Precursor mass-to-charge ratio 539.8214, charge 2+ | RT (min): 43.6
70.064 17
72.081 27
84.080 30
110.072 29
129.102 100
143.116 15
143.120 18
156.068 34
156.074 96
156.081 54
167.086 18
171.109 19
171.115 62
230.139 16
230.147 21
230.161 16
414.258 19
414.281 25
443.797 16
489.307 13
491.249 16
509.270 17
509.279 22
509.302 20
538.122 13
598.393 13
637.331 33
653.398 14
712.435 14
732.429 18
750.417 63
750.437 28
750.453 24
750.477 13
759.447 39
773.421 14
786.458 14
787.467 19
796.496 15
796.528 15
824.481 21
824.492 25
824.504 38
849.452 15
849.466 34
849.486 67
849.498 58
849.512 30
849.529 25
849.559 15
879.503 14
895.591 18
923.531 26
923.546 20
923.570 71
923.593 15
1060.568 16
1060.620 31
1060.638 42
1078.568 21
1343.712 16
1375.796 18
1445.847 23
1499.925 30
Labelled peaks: y_1 156.07, y_5 637.33, y_6 750.42, y_7 849.50, y_8²⁺ 489.31, b_2 230.15, b_5 598.39, b_7 824.50, b_8 923.57, y_6-H2O 732.43, a_7 796.50, immonium P 70.06, immonium V 72.08, immonium K-NH3 84.08, immonium H 110.07
Possible sequences:
#1 TKVLRPEVH (99%)
Formula: C48H83N15O13
Calculated monoisotopic mass: 1077.6295 Da
Intensity explained: 31%
Bond coverage: 7 of 8
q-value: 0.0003
Taxon: Streptomyces globisporus
Order not shown by the fragments: P6-E7

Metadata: Sample source (organism): Streptomyces globisporus. Sample conditions: strain: M1 (rhizosphere isolate); material: mycelium (intracellular proteins); time: 3 days; extract: tryptic/Lys-C peptides of TCA-precipitated protein. Proteins were cut into peptides with trypsin. These spectra were measured on TripleTOF 5600.